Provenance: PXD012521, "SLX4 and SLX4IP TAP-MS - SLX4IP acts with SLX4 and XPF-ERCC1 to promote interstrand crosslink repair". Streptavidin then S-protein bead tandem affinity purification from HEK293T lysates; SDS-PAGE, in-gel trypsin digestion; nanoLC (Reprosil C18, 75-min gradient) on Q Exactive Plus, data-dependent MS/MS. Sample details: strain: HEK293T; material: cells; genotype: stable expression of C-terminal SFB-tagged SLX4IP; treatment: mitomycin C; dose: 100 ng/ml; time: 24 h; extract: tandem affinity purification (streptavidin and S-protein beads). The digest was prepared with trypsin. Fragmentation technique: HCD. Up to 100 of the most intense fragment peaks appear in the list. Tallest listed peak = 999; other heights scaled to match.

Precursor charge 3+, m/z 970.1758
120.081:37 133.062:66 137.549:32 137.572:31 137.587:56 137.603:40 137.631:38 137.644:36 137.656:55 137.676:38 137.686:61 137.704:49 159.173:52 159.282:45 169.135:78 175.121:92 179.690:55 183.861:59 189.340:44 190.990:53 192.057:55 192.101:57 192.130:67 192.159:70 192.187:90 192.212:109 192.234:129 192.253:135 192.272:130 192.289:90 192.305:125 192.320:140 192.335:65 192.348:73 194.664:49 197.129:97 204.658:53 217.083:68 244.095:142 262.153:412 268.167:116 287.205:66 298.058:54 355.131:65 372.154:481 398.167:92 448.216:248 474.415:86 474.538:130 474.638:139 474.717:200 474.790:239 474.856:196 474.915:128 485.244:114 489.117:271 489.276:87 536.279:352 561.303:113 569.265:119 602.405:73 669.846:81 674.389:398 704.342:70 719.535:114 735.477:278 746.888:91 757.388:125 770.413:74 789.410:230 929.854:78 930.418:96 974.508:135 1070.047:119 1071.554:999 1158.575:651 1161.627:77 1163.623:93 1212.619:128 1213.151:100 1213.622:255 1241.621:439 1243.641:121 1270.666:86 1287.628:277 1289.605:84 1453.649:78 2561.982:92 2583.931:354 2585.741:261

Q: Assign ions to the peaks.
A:
y1 +R 175.12
y2 +S 262.15
y4 +GE 448.22
y5 +L 561.30
y6 +L 674.39
y7 +D 789.41
y9 +GQ 974.51
y10 +P 1071.55
y10^2 536.28
y11 +S 1158.58
y12 +E 1287.63
y20^2 1070.05
y23^2 +TAL 1212.62
b2 +DQ 244.10
b3 +Q 372.15
b4 +I 485.24
b7 +TAL 770.41
b11 1241.62
b12^2 +P 669.85
b3-NH3 355.13
b5-NH3 569.27
a11 1213.62
int(PV-CO) 169.14
int(PV) 197.13
int(ES) 217.08
int(PVA) 268.17
int(PGQD) 398.17

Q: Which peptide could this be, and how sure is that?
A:
1. DQQITALGREEPVAIESPGQDLLGESR	probable

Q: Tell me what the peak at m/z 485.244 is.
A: The ion b4 accounts for m/z 485.244: the first 4 residues (DQQI), charge 1+.

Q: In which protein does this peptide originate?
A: PAS domain-containing serine/threonine-protein kinase (PASK, Q96RG2), residues 508 to 534.

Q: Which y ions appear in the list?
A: y1, y2, y4, y5, y6, y7, y9, y10, y11, y12, y20 and y23.

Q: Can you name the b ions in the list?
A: b2, b3, b4, b7, b11 and b12.